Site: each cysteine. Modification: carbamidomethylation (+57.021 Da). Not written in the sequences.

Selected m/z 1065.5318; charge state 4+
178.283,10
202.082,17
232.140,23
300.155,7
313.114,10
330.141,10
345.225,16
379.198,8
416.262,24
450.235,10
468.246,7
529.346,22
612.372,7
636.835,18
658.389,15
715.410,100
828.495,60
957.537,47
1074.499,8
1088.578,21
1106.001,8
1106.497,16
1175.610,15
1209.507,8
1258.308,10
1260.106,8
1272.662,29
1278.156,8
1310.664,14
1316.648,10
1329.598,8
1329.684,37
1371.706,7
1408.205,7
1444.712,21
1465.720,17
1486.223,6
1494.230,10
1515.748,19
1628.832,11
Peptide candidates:
1) SNQGTCYNQRPIVSVGDEVVKGEILADGPSMELGELALGR [fairly confident, 90%]
Calculated monoisotopic mass: 4258.0998 Da; Share of listed intensity explained: 83%; Bond coverage: 19 of 39; Order not fixed by the main ion series: S1-N2, G4-R10, P11-V15, G16-I24, G39-R40
Fragment ions:
715.410  y7
828.495  y8
957.537  y9
1329.684  y13
1272.662  y12
416.262  y4
232.140  y2
529.346  y5
1088.578  y10
1444.712  y14
1515.748  y15
636.835  y12^2
1465.720  b27^2
202.082  b2
345.225  y3
658.389  y6
1175.610  y11
1310.664  y37^3
1628.832  y16
1494.230  b28^2
330.141  b3
313.114  b3-NH3
1209.507  b10
1278.156  y25^2
1408.205  b26^2
300.155  int. GEI

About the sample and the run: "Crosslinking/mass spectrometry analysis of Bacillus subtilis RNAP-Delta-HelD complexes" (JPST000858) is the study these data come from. Sample conditions: organism: Bacillus subtilis; material: purified RNA polymerase complex; genotype: RNAP from helD and rpoE (delta) deletion strain; treatment: none (RNAP alone); extract: SEC-enriched crosslinked peptides; fraction: SEC fraction 5. Digestion protease: trypsin. The data come from Orbitrap Fusion Lumos.